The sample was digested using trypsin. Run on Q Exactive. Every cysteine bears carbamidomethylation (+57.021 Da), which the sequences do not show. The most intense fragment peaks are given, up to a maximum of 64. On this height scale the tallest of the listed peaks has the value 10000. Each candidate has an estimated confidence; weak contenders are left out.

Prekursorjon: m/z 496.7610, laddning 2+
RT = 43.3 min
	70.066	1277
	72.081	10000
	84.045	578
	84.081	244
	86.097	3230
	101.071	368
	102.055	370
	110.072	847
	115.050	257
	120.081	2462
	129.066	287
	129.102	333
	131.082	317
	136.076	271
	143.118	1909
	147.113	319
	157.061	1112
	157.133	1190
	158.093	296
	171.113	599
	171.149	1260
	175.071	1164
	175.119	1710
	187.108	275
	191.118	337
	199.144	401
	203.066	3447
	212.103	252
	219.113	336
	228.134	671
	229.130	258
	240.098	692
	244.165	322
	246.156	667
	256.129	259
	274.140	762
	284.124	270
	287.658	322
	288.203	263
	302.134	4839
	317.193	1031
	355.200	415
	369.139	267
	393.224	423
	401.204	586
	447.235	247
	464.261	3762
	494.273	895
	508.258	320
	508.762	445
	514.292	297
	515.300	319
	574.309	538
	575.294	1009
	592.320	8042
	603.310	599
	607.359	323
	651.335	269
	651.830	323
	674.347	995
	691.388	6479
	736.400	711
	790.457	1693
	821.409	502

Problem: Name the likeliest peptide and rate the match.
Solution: SDVVQFAAR (prob. 99%)

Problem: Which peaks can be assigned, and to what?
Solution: 175.119 y1 | 246.156 y2 | 317.193 y3 | 464.261 y4 | 592.320 y5 | 691.388 y6 | 790.457 y7 | 203.066 b2 | 302.134 b3 | 401.204 b4 | 158.093 y1-NH3 | 229.130 y2-NH3 | 447.235 y4-NH3 | 575.294 y5-NH3 | 284.124 b3-H2O | 175.071 a2 | 274.140 a3 | 171.149 int VV-CO | 191.118 int FA-CO | 199.144 int VV | 219.113 int FA | 228.134 int VQ | 72.081 V immonium | 84.045 Q-NH3 immonium | 101.071 Q immonium | 120.081 F immonium

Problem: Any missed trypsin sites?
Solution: No missed cleavages.

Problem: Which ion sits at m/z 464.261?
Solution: Ion y4 is the peak at m/z 464.261: the last 4 residues (FAAR), charge 1+.